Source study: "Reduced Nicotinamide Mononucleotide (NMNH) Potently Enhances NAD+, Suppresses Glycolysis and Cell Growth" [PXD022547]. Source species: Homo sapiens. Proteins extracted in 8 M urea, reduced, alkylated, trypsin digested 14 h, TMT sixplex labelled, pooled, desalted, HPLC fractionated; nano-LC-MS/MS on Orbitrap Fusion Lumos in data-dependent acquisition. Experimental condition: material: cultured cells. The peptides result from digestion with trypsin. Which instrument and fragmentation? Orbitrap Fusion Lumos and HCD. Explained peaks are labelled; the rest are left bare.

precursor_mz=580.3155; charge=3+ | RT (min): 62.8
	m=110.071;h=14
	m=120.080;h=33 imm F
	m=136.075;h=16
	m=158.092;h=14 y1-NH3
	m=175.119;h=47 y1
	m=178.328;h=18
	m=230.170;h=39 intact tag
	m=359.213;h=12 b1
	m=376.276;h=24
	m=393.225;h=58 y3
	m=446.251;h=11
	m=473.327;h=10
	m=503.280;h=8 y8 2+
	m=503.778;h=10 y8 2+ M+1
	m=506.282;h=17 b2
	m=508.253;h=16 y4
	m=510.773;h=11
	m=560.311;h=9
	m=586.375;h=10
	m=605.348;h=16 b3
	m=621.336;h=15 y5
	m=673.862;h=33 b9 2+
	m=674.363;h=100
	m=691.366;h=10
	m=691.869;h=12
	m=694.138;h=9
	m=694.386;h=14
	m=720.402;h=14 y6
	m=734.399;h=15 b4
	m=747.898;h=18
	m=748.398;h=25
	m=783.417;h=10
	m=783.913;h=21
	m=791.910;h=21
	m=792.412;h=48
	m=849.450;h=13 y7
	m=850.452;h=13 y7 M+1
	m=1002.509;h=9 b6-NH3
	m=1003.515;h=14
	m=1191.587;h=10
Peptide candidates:
1. [TMT6plex]-EFVEREVIDFAR (confident)
Elemental formula: C76[13C]4H124N19[15N]O23
Calculated mass: 1737.9253 Da
Mass error: -0.3 ppm
Bonds covered: 10 of 11
Protein match: Large ribosomal subunit protein mL43 (MRPL43, Q8N983)
Residues: 45-56
Protein's organism: Homo sapiens
Observed mass: 1737.925 Da